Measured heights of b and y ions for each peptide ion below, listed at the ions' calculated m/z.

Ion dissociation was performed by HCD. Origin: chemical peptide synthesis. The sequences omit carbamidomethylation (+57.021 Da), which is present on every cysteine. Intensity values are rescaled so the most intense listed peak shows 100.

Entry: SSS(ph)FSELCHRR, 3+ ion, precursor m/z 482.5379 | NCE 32
175.071 / 16.0 = b2, 175.119 / 18.0 = y1
234.643 / 2.0 = y3²⁺, 314.658 / 5.0 = y4²⁺
342.070 / 1.0 = b3, 371.200 / 21.0 = y5²⁺
435.722 / 19.0 = y6²⁺, 479.238 / 100.0 = y7²⁺
552.772 / 58.0 = y8²⁺, 636.271 / 7.0 = y9²⁺

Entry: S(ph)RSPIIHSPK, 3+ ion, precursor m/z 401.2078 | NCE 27
147.113 / 21.0 = y1, 234.632 / 47.0 = y4²⁺
244.166 / 45.0 = y2, 254.599 / 4.0 = b4²⁺
291.174 / 29.0 = y5²⁺, 324.107 / 3.0 = b2
331.198 / 71.0 = y3, 396.242 / 3.0 = y7²⁺
411.139 / 26.0 = b3, 436.213 / 6.0 = b7²⁺
439.758 / 9.0 = y8²⁺, 468.257 / 100.0 = y4
508.192 / 7.0 = b4, 528.255 / 3.0 = b9²⁺
581.341 / 90.0 = y5, 621.276 / 53.0 = b5
694.425 / 6.0 = y6, 734.360 / 14.0 = b6

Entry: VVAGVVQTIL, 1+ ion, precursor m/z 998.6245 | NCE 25
199.144 / 2.1 = b2, 245.186 / 2.1 = y2
270.181 / 2.1 = b3, 327.203 / 37.5 = b4
346.234 / 5.2 = y3, 426.271 / 100.0 = b5
474.292 / 37.5 = y4, 525.340 / 72.9 = b6
573.361 / 24.0 = y5, 653.398 / 64.6 = b7
729.451 / 4.2 = y7, 754.446 / 83.3 = b8
800.488 / 14.6 = y8, 867.530 / 87.5 = b9

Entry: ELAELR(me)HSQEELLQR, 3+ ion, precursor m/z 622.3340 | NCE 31
175.119 / 5.0 = y1, 243.134 / 10.0 = b2
303.178 / 3.0 = y2, 314.171 / 2.0 = b3
416.262 / 6.0 = y3, 432.240 / 2.0 = b7²⁺
475.756 / 2.0 = b8²⁺, 529.346 / 8.0 = y4
539.786 / 3.0 = b9²⁺, 570.294 / 4.0 = y9²⁺
604.307 / 6.0 = b10²⁺, 655.352 / 10.0 = y10²⁺
658.388 / 10.0 = y5, 668.828 / 5.0 = b11²⁺
711.894 / 26.0 = y11²⁺, 725.370 / 3.0 = b12²⁺
726.414 / 2.0 = b6, 776.416 / 26.0 = y12²⁺
781.912 / 2.0 = b13²⁺, 787.431 / 15.0 = y6
811.934 / 100.0 = y13²⁺, 863.473 / 3.0 = b7
868.476 / 8.0 = y14²⁺, 915.489 / 6.0 = y7
1002.521 / 6.0 = y8, 1139.580 / 2.0 = y9

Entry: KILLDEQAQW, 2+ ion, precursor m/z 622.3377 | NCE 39
205.097 / 100.0 = y1, 242.186 / 14.0 = b2
292.194 / 2.0 = b5²⁺, 333.156 / 12.0 = y2
355.270 / 42.0 = b3, 356.716 / 4.0 = b6²⁺
404.193 / 1.0 = y3, 468.354 / 33.0 = b4
583.381 / 46.0 = b5, 712.424 / 28.0 = b6
840.483 / 29.0 = b7, 911.520 / 15.0 = b8
1039.578 / 5.0 = b9

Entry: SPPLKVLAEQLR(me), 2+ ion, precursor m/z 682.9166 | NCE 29
185.092 / 28.0 = b2, 189.135 / 8.0 = y1
282.145 / 15.0 = b3, 302.219 / 2.0 = y2
395.229 / 22.0 = b4, 430.277 / 7.0 = y3
485.806 / 7.0 = y8²⁺, 523.324 / 12.0 = b5
559.320 / 10.0 = y4, 590.874 / 59.0 = y10²⁺
622.392 / 20.0 = b6, 630.357 / 29.0 = y5
639.401 / 73.0 = y11²⁺, 735.476 / 11.0 = b7
743.441 / 51.0 = y6, 806.513 / 4.0 = b8
842.509 / 70.0 = y7, 935.556 / 3.0 = b9
970.604 / 40.0 = y8, 1083.688 / 25.0 = y9
1180.741 / 100.0 = y10

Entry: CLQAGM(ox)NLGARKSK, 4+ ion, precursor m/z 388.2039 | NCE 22
147.113 / 3.0 = y1, 234.145 / 3.0 = y2
253.833 / 1.0 = y7³⁺, 274.122 / 11.0 = b2
291.847 / 2.0 = y8³⁺, 323.703 / 56.0 = y6²⁺
340.859 / 7.0 = y9³⁺, 359.866 / 8.0 = y10³⁺
380.245 / 22.0 = y7²⁺, 383.545 / 6.0 = y11³⁺
402.181 / 46.0 = b3, 426.231 / 2.0 = y12³⁺
437.267 / 100.0 = y8²⁺, 473.218 / 23.0 = b4
510.785 / 55.0 = y9²⁺, 530.239 / 34.0 = b5
539.295 / 24.0 = y10²⁺, 574.814 / 4.0 = y11²⁺
646.399 / 8.0 = y6, 677.275 / 5.0 = b6
791.317 / 7.0 = b7

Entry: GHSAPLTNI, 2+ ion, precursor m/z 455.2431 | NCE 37
132.102 / 32.0 = y1, 195.088 / 83.0 = b2
225.608 / 18.0 = b5²⁺, 246.145 / 20.0 = y2
282.120 / 57.0 = b3, 353.157 / 100.0 = b4
450.210 / 40.0 = b5, 563.294 / 27.0 = b6
664.341 / 5.0 = b7, 778.384 / 4.0 = b8

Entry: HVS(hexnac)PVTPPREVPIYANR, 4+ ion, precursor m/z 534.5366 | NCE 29
175.119 / 3.0 = y1, 237.135 / 100.0 = b2
262.135 / 6.0 = y4²⁺, 289.162 / 3.0 = y2
360.199 / 17.0 = y3, 367.203 / 3.0 = y6²⁺
523.262 / 46.0 = y4, 536.967 / 2.0 = y14³⁺
636.346 / 3.0 = y5, 656.362 / 18.0 = y11²⁺
701.870 / 21.0 = b11²⁺, 706.886 / 7.0 = y12²⁺
733.399 / 2.0 = y6, 804.946 / 51.0 = y14²⁺
806.938 / 5.0 = b13²⁺

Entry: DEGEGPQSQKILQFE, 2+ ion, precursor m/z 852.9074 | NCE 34
148.060 / 50.0 = y1, 245.077 / 57.0 = b2
295.129 / 100.0 = y2, 302.098 / 39.0 = b3
423.187 / 14.0 = y3, 431.141 / 12.0 = b4
488.162 / 7.0 = b5, 528.733 / 3.0 = b10²⁺
536.271 / 2.0 = y4, 609.330 / 6.0 = y10²⁺
713.274 / 8.0 = b7, 777.451 / 12.0 = y6
800.306 / 8.0 = b8, 928.364 / 9.0 = b9
992.541 / 9.0 = y8, 1056.459 / 6.0 = b10
1169.543 / 22.0 = b11, 1217.652 / 5.0 = y10
1274.674 / 6.0 = y11, 1282.627 / 12.0 = b12
1410.686 / 3.0 = b13

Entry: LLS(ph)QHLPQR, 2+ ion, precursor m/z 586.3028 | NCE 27
175.119 / 9.0 = y1, 227.175 / 8.0 = b2
303.178 / 2.0 = y2, 325.690 / 3.0 = y5²⁺
389.720 / 13.0 = y6²⁺, 394.174 / 3.0 = b3
400.230 / 100.0 = y3, 473.219 / 18.0 = y7²⁺
513.314 / 30.0 = y4, 529.761 / 3.0 = y8²⁺
650.373 / 28.0 = y5, 659.291 / 8.0 = b5
772.375 / 18.0 = b6, 778.432 / 20.0 = y6
945.430 / 7.0 = y7, 997.487 / 2.0 = b8

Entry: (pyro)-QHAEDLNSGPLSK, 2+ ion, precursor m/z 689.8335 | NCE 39
147.113 / 7.0 = y1, 234.145 / 24.0 = y2
249.098 / 100.0 = b2, 320.135 / 36.0 = b3
347.229 / 3.0 = y3, 444.282 / 14.0 = y4
449.178 / 12.0 = b4, 501.303 / 10.0 = y5
564.205 / 30.0 = b5, 588.335 / 9.0 = y6
677.289 / 5.0 = b6, 702.378 / 5.0 = y7
791.332 / 3.0 = b7, 815.462 / 3.0 = y8
878.364 / 1.0 = b8, 930.489 / 3.0 = y9
935.385 / 2.0 = b9, 1059.532 / 2.0 = y10
1130.569 / 2.0 = y11

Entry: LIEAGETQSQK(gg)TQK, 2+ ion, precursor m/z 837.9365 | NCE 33
147.113 / 18.0 = y1, 227.175 / 97.0 = b2
275.171 / 9.0 = y2, 356.218 / 45.0 = b3
376.219 / 26.0 = y3, 427.255 / 10.0 = b4
618.357 / 35.0 = y4, 660.331 / 14.0 = y11²⁺
724.852 / 12.0 = y12²⁺, 746.416 / 18.0 = y5
833.448 / 84.0 = y6, 961.506 / 38.0 = y7
1062.554 / 100.0 = y8, 1191.596 / 34.0 = y9
1248.618 / 88.0 = y10, 1319.655 / 72.0 = y11
1448.698 / 57.0 = y12

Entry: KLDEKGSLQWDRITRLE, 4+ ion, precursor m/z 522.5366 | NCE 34
148.060 / 19.1 = y1, 242.186 / 3.4 = b2
261.145 / 6.7 = y2, 357.213 / 16.9 = b3
379.706 / 2.2 = b7²⁺, 394.243 / 21.4 = y6²⁺
436.248 / 3.4 = b8²⁺, 451.756 / 5.6 = y7²⁺
486.256 / 9.0 = b4, 500.277 / 1.1 = b9²⁺
523.951 / 1.1 = b13³⁺, 534.630 / 18.0 = y13³⁺
544.796 / 34.8 = y8²⁺, 577.644 / 21.4 = y14³⁺
608.825 / 47.2 = y9²⁺, 614.351 / 4.5 = b5
615.987 / 41.6 = y15³⁺, 631.377 / 3.4 = y5
653.681 / 75.3 = y16³⁺, 665.367 / 30.3 = y10²⁺
671.372 / 2.2 = b6, 708.883 / 22.5 = y11²⁺
728.881 / 5.6 = b12²⁺, 737.394 / 100.0 = y12²⁺
785.423 / 2.2 = b13²⁺, 801.442 / 14.6 = y13²⁺
865.963 / 5.6 = y14²⁺, 923.476 / 4.5 = y15²⁺